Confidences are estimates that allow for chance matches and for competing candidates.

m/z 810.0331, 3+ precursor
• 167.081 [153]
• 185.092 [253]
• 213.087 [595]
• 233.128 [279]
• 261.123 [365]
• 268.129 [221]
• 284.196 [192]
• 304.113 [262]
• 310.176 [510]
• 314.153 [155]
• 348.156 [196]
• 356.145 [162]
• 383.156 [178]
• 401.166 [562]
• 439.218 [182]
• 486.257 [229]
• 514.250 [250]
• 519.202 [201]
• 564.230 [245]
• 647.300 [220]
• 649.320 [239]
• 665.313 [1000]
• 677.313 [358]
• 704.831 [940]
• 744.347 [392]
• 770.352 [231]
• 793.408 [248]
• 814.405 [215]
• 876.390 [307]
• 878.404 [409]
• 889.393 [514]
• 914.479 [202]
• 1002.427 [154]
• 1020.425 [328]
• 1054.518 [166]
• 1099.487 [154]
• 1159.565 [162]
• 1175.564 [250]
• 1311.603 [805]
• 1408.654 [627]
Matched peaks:
| m/z | ion |
|---|---|
| 310.176 | y2 +YK |
| 439.218 | y3 +E |
| 665.313 | y5 +PE |
| 793.408 | y6 +K |
| 1054.518 | y8 +NF |
| 1311.603 | y10 +PC(cam) |
| 1408.654 | y11 +P |
| 704.831 | y11^2 |
| 770.352 | y12^2 +M |
| 876.390 | y14^2 +PD |
| 261.123 | b2 +YP |
| 348.156 | b3 +S |
| 564.230 | b5 +TD |
| 677.313 | b6 +L |
| 889.393 | b8 +PD |
| 1020.425 | b9 +M |
| 647.300 | y5-18 |
| 1002.427 | b9-18 |
| 233.128 | a2 |
| 649.320 | a6 |
| 167.081 | int. PS-18 |
| 185.092 | int. PS |
| 213.087 | int. PD |
| 304.113 | int. STD |
| 356.145 | int. PEE |
| 401.166 | int. PSTD |
| 514.250 | int. PSTDL |
| 519.202 | int. PC(cam)NF |
| 744.347 | int. PPC(cam)NFK |
Putative peptide: YPSTDLPDMPPC(cam)NFKPEEYK 0.95
PTMs: carbamidomethylation on C12; Calculated mass: 2427.0763 Da; Intensity explained: 82%; Cleavages seen: 12 of 19; Source protein: Alanine--glyoxylate aminotransferase 2, mitochondrial (LOC127370292, A0A8C4HAX1); Neutral mass: 2427.077 Da; Residues the ladder does not order: Y1-P2, T4-D5, P7-D8, P11-C12, N13-F14, P16-E17, Y19-K20

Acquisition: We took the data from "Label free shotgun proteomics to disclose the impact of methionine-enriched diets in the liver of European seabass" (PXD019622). Source organism: Dicentrarchus labrax. The digesting enzyme was trypsin. Source instrument: Q Exactive.